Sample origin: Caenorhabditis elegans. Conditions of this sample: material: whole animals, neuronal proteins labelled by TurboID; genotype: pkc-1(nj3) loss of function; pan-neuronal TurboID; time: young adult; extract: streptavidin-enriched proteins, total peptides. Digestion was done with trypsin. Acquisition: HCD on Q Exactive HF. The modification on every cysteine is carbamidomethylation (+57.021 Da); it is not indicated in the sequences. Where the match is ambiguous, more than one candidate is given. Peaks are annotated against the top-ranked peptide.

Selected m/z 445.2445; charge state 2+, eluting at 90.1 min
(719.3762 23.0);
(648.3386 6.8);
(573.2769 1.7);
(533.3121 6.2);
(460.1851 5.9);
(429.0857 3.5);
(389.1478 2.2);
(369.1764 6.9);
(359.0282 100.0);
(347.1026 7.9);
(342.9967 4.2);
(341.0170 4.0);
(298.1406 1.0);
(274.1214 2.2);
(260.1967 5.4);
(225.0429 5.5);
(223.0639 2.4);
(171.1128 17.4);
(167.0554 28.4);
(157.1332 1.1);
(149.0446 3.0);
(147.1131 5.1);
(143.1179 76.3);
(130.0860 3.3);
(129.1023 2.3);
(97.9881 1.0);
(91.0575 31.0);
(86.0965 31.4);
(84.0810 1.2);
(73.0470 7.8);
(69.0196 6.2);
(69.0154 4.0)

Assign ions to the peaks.
ion	m/z
a2	143.1179
Imm-L/I	86.0965
y6	719.3762
b2	171.1128
internal-ADC	347.1026
y5	648.3386
y4	533.3121
internal-LADC	460.1851
y2	260.1967
y1	147.1131
y1-NH3	130.0860
y1-H2O	129.1023
internal-CL	274.1214
internal-DCL	389.1478
Imm-K-NH3	84.0810

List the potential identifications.
GLADCLIK (99%)

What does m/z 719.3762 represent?
The peak at m/z 719.3762 is the ion y6, which here means the last 6 residues (ADCLIK), charge 1+.